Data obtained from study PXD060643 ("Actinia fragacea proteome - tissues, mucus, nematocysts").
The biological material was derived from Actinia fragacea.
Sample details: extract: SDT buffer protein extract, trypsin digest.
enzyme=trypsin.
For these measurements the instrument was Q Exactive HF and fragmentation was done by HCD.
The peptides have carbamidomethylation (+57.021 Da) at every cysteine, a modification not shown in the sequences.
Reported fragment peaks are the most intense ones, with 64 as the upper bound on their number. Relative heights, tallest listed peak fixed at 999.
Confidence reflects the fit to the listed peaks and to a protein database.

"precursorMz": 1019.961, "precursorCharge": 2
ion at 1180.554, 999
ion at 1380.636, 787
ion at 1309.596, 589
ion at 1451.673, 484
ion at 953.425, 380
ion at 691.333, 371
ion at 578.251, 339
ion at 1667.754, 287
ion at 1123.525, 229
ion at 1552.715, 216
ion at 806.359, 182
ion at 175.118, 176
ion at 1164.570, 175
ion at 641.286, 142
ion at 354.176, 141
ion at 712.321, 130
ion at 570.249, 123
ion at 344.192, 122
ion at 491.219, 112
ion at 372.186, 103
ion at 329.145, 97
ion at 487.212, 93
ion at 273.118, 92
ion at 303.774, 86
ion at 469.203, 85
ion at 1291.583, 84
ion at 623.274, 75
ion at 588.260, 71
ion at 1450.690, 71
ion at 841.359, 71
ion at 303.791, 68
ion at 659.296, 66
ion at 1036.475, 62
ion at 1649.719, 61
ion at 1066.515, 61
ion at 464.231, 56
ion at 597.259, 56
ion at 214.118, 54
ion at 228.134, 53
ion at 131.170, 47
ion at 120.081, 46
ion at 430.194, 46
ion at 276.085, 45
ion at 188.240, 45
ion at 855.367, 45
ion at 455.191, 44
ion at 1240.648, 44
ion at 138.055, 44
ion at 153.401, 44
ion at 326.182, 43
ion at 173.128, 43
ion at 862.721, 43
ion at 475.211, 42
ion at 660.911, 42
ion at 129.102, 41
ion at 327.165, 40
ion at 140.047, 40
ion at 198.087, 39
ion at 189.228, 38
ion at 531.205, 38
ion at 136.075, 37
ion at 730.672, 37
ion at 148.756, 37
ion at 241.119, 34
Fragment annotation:
m/z 120.081: imm F
m/z 175.118: y1
m/z 198.087: b3-18
m/z 214.118: int GGV
m/z 228.134: int GGI
m/z 273.118: b4
m/z 329.145: int GGVD
m/z 344.192: a5
m/z 354.176: b5-18
m/z 372.186: b5
m/z 430.194: int DISN
m/z 469.203: b6-18
m/z 487.212: b6
m/z 491.219: y4
m/z 570.249: b7-18
m/z 578.251: y5
m/z 588.260: b7
m/z 641.286: b8-18
m/z 659.296: b8
m/z 691.333: y6
m/z 712.321: b9-18
m/z 806.359: y7
m/z 841.359: b10-18
m/z 953.425: y8
m/z 1066.515: y9
m/z 1123.525: y10
m/z 1180.554: y11
m/z 1291.583: y12-18
m/z 1309.596: y12
m/z 1380.636: y13
m/z 1451.673: y14
m/z 1552.715: y15
m/z 1649.719: y16-18
m/z 1667.754: y16
Ranked matches:
#1 GTGGVDTAAEGGIFDISNSDR (90%)
Share of listed intensity explained: 82%; Bonds covered: 15 of 20; Protein match: Creatine kinase B-type-like (LOC116304313, A0A6P8IUQ8); Residues the ladder does not order: G1-G4, N18-D20